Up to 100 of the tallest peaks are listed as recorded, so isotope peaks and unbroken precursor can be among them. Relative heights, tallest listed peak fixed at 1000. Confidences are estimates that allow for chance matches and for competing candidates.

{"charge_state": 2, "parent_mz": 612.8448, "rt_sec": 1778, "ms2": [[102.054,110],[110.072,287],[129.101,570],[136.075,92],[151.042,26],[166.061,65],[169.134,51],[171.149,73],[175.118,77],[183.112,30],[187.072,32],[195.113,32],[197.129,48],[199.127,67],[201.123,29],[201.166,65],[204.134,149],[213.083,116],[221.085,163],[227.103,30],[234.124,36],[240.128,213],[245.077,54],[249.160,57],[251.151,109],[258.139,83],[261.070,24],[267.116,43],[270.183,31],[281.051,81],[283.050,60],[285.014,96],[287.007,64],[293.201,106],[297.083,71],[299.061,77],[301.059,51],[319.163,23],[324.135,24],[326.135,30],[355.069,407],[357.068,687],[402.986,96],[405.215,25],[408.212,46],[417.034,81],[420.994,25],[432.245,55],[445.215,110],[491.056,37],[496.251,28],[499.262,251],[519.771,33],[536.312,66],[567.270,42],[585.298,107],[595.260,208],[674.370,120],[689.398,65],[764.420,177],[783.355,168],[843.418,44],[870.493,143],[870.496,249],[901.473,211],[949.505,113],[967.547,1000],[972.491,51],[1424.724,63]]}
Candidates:
1. KEPPVLELDGK (99%)
Modified residues: none
Elemental formula: C55H93N13O18
Error: -0.9 ppm
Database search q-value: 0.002
From protein: Adenylyl cyclase-associated protein (EOD39_19378, A0A444UYF2)
Residues: 760-770
Precursor neutral mass: 1223.675 Da
Interpreted peaks:
- y9, 967.547
- y1-H2O, 129.101
- y2, 204.134
- y8, 870.493
- y6, 674.370
- imm E, 102.054
- y4, 432.245
- y3, 319.163

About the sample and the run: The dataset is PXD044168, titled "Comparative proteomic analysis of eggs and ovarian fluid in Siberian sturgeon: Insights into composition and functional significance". The material is from Acipenser baerii. The protease here was trypsin. Tandem mass spectra were obtained on Orbitrap Exploris 480.